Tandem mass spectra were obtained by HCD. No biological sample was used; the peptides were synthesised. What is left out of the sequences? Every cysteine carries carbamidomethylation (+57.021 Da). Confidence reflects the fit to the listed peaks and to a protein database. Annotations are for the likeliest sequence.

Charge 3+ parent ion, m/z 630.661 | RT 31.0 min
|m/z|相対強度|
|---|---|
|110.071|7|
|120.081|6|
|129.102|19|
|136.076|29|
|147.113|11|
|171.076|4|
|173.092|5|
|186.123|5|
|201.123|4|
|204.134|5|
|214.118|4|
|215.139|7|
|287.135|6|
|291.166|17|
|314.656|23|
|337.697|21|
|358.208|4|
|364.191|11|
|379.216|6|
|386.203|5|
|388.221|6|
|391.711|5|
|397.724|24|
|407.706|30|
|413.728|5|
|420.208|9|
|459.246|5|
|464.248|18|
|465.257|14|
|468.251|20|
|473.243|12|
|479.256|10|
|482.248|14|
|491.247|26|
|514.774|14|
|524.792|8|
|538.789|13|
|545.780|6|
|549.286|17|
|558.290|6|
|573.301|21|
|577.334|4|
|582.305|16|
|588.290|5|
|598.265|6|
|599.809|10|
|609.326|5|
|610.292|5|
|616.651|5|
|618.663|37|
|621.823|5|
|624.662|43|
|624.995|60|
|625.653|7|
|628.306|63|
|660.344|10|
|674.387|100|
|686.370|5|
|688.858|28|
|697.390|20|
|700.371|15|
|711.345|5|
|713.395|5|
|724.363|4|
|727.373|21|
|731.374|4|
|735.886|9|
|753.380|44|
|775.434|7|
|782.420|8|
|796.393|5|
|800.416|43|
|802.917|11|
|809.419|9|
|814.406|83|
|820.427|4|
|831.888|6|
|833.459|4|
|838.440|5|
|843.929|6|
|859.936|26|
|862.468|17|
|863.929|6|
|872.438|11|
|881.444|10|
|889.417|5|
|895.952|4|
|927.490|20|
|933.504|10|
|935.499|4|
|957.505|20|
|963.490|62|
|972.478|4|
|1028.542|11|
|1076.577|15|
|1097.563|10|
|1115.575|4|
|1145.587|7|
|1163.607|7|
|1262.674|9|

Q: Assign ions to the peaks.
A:
y1 +K	147.113
y2 +G	204.134
y3 +S	291.166
y4 +E	420.208
y5 +A	491.247
y6 +H	628.306
y6 2+	314.656
y7 +V	727.373
y7 2+	364.191
y8 +S	814.406
y8 2+	407.706
y9 +I	927.490
y9 2+	464.248
y10 2+ +Y	545.780
y15 2+	802.917
y17 2+ +GE	895.952
b7	713.395
b9 +SY	963.490
b9 2+	482.248
b10 +I	1076.577
b10 2+	538.789
b11 +S	1163.607
b11 2+	582.305
b12 +V	1262.674
b13 2+ +H	700.371
b14 2+ +A	735.886
b16 2+ +ES	843.929
b17 2+ +G	872.438
y2-H2O	186.123
y6-H2O	610.292
y8-H2O	796.393
b8-H2O	782.420
b8-H2O 2+	391.711
b11-H2O	1145.587
b11-H2O 2+	573.301
b17-NH3 2+	863.929
a2	129.102
a9	935.499
parent-H2O 3+	624.662
internal LS	201.123
imm H	110.071
imm Y	136.076
parent-H2O 3+ iso1	624.995

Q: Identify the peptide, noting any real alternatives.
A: VGERALSSYISVHAESGK
ID confidence: 0.99

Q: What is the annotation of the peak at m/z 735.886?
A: Identity of m/z 735.886: b14 2+ - the first 14 residues (VGERALSSYISVHA), charge 2+.